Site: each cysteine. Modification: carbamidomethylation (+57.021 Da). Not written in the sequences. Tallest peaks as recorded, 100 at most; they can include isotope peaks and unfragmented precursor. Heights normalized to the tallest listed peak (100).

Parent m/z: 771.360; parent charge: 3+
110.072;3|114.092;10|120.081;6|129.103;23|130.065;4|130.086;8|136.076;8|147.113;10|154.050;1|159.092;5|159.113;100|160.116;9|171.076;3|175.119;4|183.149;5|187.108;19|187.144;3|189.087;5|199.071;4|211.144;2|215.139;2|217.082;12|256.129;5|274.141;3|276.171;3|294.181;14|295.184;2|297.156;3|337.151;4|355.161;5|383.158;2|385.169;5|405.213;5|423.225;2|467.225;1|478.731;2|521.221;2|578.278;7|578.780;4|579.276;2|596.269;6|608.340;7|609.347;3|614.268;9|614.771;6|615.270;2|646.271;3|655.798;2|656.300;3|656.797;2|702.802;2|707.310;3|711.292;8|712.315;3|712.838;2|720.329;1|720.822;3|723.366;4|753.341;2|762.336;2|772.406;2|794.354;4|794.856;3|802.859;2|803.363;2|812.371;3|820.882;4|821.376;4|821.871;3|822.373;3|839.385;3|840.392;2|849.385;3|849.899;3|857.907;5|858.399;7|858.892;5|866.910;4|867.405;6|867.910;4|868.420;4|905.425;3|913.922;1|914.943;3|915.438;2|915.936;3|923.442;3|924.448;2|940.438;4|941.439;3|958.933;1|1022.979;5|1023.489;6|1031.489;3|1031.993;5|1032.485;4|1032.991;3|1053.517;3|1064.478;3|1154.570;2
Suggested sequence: SVSELPIM(+15.99)HQDWLNGKEFK, carrying a calcium ion in place of two protons (+37.947 Da) at an undetermined site
Match confidence: 90%
Precursor neutral mass: 2311.058 Da
Interpreted peaks:
mz,ion
159.11,a2
129.10,y1-H2O
187.11,b2
294.18,y2
217.08,internal-SE
147.11,y1
160.12,a2 isotope
130.09,y1-NH3
608.34,y5
120.08,immonium F
385.17,b4-H2O
405.21,y3-H2O
189.09,internal-SE-CO
183.15,internal-LP-CO
256.13,b3-H2O
159.09,immonium W
199.07,internal-SE-H2O
646.27,b11++
274.14,b3
110.07,immonium H
276.17,y2-H2O
609.35,y5 isotope
211.14,internal-LP
295.18,y2 isotope
423.23,y3
720.33,y11++

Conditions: The origin of the sample is Arabidopsis thaliana. Conditions of this sample: material: seedlings, 3 days old; strain: Col-0; genotype: pACTIN2::FLAG-eL18y transgenic; extract: anti-FLAG immunoprecipitate; method: in-gel digest, nanoLC-MS/MS Q Exactive. Digestion was done with trypsin. Acquired with HCD fragmentation.